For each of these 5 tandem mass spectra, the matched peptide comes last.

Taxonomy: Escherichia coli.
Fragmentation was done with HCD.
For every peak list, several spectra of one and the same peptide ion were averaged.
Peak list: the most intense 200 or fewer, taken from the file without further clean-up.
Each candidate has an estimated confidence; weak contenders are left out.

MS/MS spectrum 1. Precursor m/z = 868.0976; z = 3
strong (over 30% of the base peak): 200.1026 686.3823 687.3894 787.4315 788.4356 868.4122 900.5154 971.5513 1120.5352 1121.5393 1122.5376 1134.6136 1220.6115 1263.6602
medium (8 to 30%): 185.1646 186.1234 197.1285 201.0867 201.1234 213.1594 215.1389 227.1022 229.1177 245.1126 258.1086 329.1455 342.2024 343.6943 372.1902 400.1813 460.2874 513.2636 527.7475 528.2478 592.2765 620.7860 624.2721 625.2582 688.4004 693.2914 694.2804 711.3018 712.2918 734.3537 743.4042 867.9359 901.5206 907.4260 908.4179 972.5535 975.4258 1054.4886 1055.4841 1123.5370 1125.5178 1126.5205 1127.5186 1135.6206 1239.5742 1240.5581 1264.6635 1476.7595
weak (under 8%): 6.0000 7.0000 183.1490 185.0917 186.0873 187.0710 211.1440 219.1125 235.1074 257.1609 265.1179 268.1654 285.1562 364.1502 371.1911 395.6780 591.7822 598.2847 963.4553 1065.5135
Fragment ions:
mz,ion
460.2874,y4
686.3823,y6 +PE
343.6943,y6++
787.4315,y7 +T
900.5154,y8 +I
971.5513,y9 +A
1134.6136,y10 +Y
1263.6602,y11 +E
1476.7595,y14 +GGV
624.2721,b6
711.3018,b7 +S
907.4260,b9 +PV
1055.4841,b10 +F[+0.9840]
1126.5205,b11 +A
592.2765,b12++ +G
1240.5581,b13 +G
620.7860,b13++
693.2914,b7-H2O
694.2804,b7-NH3
395.6780,b8-H2O++
185.0917,int(SP)
186.0873,int(AGG)
197.1285,int(PV)
201.1234,int(VE-CO)
215.1389,int(IT)
227.1022,int(PE)
229.1177,int(VE)
235.1074,int(YA)
285.1562,int(AGGV)
364.1502,int(EYA)
687.3894,y6 isotope
688.4004,y6 2nd isotope
788.4356,y7 isotope
901.5206,y8 isotope
908.4179,b9 isotope
972.5535,y9 isotope
1127.5186,b11 isotope
1135.6206,y10 isotope
1264.6635,y11 isotope
Match: NHDTGVSPVF[+0.9840]AGGVEYAITPEIATR (99%)

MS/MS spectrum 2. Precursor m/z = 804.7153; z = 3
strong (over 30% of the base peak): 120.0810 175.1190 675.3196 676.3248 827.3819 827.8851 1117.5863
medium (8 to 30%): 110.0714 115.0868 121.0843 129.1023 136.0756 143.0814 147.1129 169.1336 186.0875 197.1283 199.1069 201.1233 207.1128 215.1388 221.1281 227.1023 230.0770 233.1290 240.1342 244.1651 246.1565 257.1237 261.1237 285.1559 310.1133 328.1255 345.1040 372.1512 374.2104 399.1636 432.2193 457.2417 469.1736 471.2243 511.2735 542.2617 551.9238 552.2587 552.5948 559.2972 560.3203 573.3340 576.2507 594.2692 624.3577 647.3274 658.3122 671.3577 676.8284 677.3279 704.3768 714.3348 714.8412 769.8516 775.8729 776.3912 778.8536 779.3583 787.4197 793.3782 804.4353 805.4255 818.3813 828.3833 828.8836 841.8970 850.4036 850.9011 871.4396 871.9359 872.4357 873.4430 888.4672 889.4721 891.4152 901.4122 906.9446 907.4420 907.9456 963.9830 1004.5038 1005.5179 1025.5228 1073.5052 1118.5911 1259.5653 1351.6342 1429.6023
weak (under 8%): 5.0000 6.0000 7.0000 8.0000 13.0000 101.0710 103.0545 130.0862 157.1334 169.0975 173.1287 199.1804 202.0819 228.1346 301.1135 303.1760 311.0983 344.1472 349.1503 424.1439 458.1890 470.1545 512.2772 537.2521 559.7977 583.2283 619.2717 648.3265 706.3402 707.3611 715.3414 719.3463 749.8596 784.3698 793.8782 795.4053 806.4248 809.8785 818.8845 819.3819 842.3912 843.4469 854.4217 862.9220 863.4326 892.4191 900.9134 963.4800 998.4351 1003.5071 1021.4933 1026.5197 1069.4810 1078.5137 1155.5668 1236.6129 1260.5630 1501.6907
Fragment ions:
mz,ion
175.1190,y1 +R
246.1565,y2 +A
432.2193,y4 +GE
560.3203,y5 +K
776.3912,y7 +SE
891.4152,y8 +D
1004.5038,y9 +L
1117.5863,y10 +L
559.2972,y10++
1351.6342,y11 +W[+47.9847]
749.8596,y12++ +F
793.3782,y13++ +S
850.4036,y14++ +N
906.9446,y15++ +L
963.4800,y16++ +L
1078.5137,y18++ +DD
719.3463,y18+++
143.0814,b2 +AA
257.1237,b3 +N
372.1512,b4 +D
827.3819,b8
784.3698,y13-H2O++
841.8970,y14-NH3++
469.1736,b5-H2O
470.1545,b5-NH3
583.2283,b6-NH3
115.0868,a2
301.1135,int(AND)
344.1472,int(DDL)
345.1040,int(NDD)
349.1503,int(NSF)
458.1890,int(NDDL)
120.0810,imm(F)
121.0843,imm(F) isotope
559.7977,y10++ isotope
793.8782,y13++ isotope
828.3833,b8 isotope
842.3912,y14-NH3++ isotope
850.9011,y14++ isotope
892.4191,y8 isotope
907.4420,y15++ isotope
907.9456,y15++ 2nd isotope
963.9830,y16++ isotope
1005.5179,y9 isotope
1118.5911,y10 isotope
Match: AANDDLLNSFW[+47.9847]LLDSEKGEAR (99%)

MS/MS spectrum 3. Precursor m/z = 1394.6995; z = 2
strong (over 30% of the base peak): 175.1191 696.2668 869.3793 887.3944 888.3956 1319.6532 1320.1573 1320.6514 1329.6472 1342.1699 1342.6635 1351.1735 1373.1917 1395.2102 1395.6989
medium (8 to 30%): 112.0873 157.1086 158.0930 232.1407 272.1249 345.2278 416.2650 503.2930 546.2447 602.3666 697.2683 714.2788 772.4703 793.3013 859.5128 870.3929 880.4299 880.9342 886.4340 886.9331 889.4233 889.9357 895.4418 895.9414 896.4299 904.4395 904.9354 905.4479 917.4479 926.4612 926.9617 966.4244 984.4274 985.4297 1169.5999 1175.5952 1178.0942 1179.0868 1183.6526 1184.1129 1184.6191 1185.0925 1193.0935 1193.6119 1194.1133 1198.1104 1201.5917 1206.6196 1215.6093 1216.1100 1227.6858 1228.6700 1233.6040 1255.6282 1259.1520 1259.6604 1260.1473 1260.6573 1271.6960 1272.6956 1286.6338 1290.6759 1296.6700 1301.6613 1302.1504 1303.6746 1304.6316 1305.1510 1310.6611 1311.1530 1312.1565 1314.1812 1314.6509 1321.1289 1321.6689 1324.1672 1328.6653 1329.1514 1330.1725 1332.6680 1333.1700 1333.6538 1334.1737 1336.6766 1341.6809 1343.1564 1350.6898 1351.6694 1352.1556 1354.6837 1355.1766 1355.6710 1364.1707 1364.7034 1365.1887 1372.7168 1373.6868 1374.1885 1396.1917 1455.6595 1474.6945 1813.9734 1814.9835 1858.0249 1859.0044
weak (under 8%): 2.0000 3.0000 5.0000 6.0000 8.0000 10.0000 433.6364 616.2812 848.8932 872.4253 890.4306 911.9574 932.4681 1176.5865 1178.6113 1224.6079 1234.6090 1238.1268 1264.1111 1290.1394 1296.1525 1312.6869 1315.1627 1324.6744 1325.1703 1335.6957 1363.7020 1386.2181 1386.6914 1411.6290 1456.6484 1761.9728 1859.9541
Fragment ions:
mz,ion
175.1191,y1 +R
232.1407,y2 +G
345.2278,y3 +L
416.2650,y4 +A
503.2930,y5 +S
602.3666,y6 +V
772.4703,y8 +GI
859.5128,y9 +S
1259.1520,y25++
272.1249,b3 +VGD
157.1086,y1-H2O
158.0930,y1-NH3
1310.6611,y13-NH3
1336.6766,y27-NH3++
1386.6914,b14-H2O
1386.2181,precursor-NH3++
112.0873,imm(R-NH3)
1259.6604,y25++ isotope
1260.1473,y25++ 2nd isotope
1260.6573,y25++ 3rd isotope
Match: VGDYTVAIGNPFGLGETVTSGIVSALGR with a potassium ion in place of a proton (+37.956 Da); the site is not settled (90%)

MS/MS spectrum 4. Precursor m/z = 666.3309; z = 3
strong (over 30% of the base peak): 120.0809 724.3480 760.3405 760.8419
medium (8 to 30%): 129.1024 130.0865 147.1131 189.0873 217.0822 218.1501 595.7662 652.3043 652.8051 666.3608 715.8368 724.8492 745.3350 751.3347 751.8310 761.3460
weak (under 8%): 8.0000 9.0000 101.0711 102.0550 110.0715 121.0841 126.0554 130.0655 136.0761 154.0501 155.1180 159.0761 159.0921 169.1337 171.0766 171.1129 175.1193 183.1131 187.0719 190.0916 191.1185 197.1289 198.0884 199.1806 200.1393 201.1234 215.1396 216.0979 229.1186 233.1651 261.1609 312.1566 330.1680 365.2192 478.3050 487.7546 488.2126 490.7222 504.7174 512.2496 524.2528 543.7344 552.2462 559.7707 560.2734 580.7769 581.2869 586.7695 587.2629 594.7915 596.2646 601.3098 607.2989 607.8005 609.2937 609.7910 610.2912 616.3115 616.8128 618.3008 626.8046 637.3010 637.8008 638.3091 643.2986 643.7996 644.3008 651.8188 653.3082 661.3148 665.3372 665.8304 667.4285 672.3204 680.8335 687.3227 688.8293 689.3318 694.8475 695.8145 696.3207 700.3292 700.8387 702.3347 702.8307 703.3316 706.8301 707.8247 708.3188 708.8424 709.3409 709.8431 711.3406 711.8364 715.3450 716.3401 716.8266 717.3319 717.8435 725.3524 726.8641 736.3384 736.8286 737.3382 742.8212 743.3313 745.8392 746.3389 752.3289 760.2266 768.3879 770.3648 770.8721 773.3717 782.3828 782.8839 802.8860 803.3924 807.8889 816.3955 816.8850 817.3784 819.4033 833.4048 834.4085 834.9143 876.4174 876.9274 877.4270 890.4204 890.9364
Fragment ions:
mz,ion
147.1131,y1 +K
218.1501,y2 +A
365.2192,y3 +F
183.1131,y3++
478.3050,y4 +I
626.8046,y10++
726.8641,y12++ +LS
834.4085,y14++ +SQ
217.0822,b2 +SE
330.1680,b3 +L
129.1024,y1-H2O
130.0865,y1-NH3
200.1393,y2-H2O
201.1234,y2-NH3
618.3008,y10-NH3++
661.3148,y11-H2O++
782.3828,y13-NH3++
312.1566,b3-H2O
189.0873,a2
101.0711,imm(Q)
102.0550,imm(E)
120.0809,imm(F)
159.0921,imm(W)
121.0841,imm(F) isotope
190.0916,a2 isotope
782.8839,y13-NH3++ isotope
834.9143,y14++ isotope
Match: SELSQLSPQPLWDIFAK plus a potassium ion in place of a proton (+37.956 Da), site not determined (99%)

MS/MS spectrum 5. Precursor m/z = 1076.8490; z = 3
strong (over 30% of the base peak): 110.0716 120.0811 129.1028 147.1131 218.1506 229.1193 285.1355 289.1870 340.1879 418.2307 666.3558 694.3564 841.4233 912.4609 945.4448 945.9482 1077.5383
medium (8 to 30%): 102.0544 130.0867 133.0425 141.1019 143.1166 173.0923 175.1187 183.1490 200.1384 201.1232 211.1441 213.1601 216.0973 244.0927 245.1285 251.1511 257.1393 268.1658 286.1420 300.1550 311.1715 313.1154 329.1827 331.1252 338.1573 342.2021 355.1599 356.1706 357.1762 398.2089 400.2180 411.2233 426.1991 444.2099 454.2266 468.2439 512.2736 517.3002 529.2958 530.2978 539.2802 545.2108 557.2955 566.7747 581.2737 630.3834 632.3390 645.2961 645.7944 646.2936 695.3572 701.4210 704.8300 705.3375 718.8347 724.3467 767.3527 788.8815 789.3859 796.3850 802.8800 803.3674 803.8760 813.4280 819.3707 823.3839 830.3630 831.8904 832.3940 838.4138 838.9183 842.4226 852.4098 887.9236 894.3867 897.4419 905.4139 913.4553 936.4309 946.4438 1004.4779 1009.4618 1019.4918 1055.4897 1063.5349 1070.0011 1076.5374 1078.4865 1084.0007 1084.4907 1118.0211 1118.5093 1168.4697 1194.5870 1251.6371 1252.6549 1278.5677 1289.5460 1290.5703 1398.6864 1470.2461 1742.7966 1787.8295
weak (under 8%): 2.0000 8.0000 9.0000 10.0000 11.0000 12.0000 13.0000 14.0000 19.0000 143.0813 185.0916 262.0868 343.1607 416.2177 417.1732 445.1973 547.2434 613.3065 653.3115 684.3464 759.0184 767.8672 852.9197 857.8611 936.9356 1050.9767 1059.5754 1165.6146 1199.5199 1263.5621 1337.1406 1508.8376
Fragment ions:
mz,ion
147.1131,y1 +K
218.1506,y2 +A
289.1870,y3 +A
418.2307,y4 +E
517.3002,y5 +V
630.3834,y6 +L
701.4210,y7 +A
229.1193,b2 +LD
444.2099,b5 +GAS
557.2955,b6 +L
694.3564,b7 +H
841.4233,b8 +F
912.4609,b9 +A
1251.6371,b12 +PLE
945.4448,b18++
129.1028,y1-H2O
130.0867,y1-NH3
200.1384,y2-H2O
400.2180,y4-H2O
426.1991,b5-H2O
539.2802,b6-H2O
936.4309,b18-H2O++
201.1232,a2
416.2177,a5
529.2958,a6
666.3558,a7
813.4280,a8
143.0813,int(AA)
173.0923,int(TA)
183.1490,int(PL-CO)
211.1441,int(PL)
213.1601,int(LV)
216.0973,int(GAS)
244.0927,int(DGA)
245.1285,int(FP)
251.1511,int(LH)
257.1393,int(HF-CO)
262.0868,int(C[+57.0215]T)
268.1658,int(PAV)
285.1355,int(HF)
300.1550,int(VEA)
329.1827,int(GASL)
331.1252,int(DGAS)
340.1879,int(PLE)
342.2021,int(LVE)
356.1706,int(HFA)
411.2233,int(APLE)
102.0544,imm(E)
110.0716,imm(H)
120.0811,imm(F)
133.0425,imm(C(cam))
695.3572,b7 isotope
842.4226,b8 isotope
913.4553,b9 isotope
936.9356,b18-H2O++ isotope
945.9482,b18++ isotope
946.4438,b18++ 2nd isotope
1252.6549,b12 isotope
Match: LDGASLHFAPLEFPAVADFEC[+57.0215]TTALVEAAK + a potassium ion in place of a proton (+37.956 Da) (site open) (98%)